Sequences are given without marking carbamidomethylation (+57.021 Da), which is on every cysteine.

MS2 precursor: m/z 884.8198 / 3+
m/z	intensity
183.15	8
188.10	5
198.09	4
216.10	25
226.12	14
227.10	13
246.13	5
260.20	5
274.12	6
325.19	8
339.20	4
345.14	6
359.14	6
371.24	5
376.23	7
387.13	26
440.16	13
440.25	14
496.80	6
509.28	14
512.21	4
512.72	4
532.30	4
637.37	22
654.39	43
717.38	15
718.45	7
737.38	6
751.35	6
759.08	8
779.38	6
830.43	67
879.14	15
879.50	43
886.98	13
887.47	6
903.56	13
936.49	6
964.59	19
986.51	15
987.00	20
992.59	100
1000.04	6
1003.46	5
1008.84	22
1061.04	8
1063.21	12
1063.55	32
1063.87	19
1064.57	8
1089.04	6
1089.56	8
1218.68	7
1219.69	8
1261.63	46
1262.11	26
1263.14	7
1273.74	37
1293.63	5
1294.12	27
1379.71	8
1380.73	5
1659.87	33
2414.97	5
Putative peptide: TLRPSVPQIPECPICGKPFLTLK via the M+1 peak [90%]
Theoretical neutral mass: 2650.4339 Da
Intensity explained: 57%
Bonds covered: 12 of 22
Organism: Homo sapiens
Peak annotations:
b9: 992.59
y14^2+: 830.43
b6: 654.39
b8: 879.50
y11: 1273.74
y14: 1659.87
int PEC: 387.13
y11^2+: 637.37
a9: 964.59
y12^2+: 717.38
int PQ: 226.12
b8^2+: 440.25
y15^2+: 886.98
y8: 903.56
int PE: 227.10
int VPQ: 325.19
b11 isotope: 1219.69
b19^2+: 1089.56
y6: 718.45
b11: 1218.68
b7^2+: 376.23
int IC: 274.12
b9^2+: 496.80
b3: 371.24
y2: 260.20
int IC-28: 246.13
int PQI: 339.20
y9^2+: 532.30

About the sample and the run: The sample was prepared from Homo sapiens. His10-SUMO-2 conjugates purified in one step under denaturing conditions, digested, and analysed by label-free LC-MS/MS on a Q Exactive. The sample: strain: U2OS; treatment: hydroxyurea; time: 2 h; extract: His10-SUMO-2 conjugate purification (denaturing). The proteins underwent trypsin digestion. Ions fragmented via HCD.